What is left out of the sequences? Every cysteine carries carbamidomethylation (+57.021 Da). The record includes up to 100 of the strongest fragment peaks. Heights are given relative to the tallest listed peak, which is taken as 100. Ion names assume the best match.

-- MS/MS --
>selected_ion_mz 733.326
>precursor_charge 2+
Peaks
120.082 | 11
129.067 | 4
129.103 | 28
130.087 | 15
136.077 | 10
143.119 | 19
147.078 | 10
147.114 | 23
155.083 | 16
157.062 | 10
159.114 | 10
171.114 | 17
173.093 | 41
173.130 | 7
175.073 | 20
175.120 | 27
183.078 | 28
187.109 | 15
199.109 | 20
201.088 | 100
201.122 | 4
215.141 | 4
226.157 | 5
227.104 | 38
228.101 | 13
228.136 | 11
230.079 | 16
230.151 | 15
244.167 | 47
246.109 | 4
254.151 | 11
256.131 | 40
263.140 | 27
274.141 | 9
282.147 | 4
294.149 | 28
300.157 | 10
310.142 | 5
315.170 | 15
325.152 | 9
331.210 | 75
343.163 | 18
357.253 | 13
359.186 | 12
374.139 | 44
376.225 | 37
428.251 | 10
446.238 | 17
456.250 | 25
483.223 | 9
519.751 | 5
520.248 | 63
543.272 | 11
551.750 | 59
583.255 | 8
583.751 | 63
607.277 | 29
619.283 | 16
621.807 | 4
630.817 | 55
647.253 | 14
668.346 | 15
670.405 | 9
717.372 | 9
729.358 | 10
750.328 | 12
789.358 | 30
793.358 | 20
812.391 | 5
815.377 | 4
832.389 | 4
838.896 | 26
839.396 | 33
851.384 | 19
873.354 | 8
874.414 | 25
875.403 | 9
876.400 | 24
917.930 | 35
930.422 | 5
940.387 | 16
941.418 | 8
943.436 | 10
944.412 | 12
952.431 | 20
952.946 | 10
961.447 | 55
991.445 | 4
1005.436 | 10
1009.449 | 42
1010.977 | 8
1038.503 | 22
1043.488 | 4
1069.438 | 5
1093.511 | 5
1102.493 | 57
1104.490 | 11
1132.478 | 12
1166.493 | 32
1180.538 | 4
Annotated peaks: y1 +K 147.114, y2 +M(ox) 294.149, y4 +PE 520.248, y5 +S 607.277, y6 +W 793.358, y7 +M(ox) 940.387, y8 +E 1069.438, y9 +P 1166.493, y9++ 583.751, b2 +EA 201.088, b3 +V 300.157, y1-H2O 129.103, y1-NH3 130.087, y2-CH4SO 230.151, y4-CH4SO 456.250, y6-CH4SO 729.358, y7-CH4SO 876.400, y8-CH4SO 1005.436, y9-CH4SO 1102.493, y9-CH4SO++ 551.750, b2-H2O 183.078, b3-H2O 282.147, a2 173.093, PEM(ox) internal 374.139, PEM(ox)WS internal 647.253
First choice: EAVPEM(ox)WSPEM(ox)K (confidence 0.99)
Molecular formula: C63H96N14O22S2 | Bonds covered: 9 of 11 | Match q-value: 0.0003 | Protein match: Anaerobic nitrite reductase AHB1 (AHB1, O24520) | Organism: Arabidopsis thaliana | Neutral mass: 1464.637 Da | Order not shown by the fragments: E1-A2, P9-E10

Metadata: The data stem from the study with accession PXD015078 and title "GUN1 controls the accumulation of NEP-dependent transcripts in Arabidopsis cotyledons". The sample was sourced from Arabidopsis thaliana. Sample details: strain: Col-0; genotype: wild type; material: seedlings (cotyledons); treatment: lincomycin; time: 6 days after sowing; extract: soluble protein fraction. The protein sample was treated with trypsin for digestion. Measured on Q Exactive.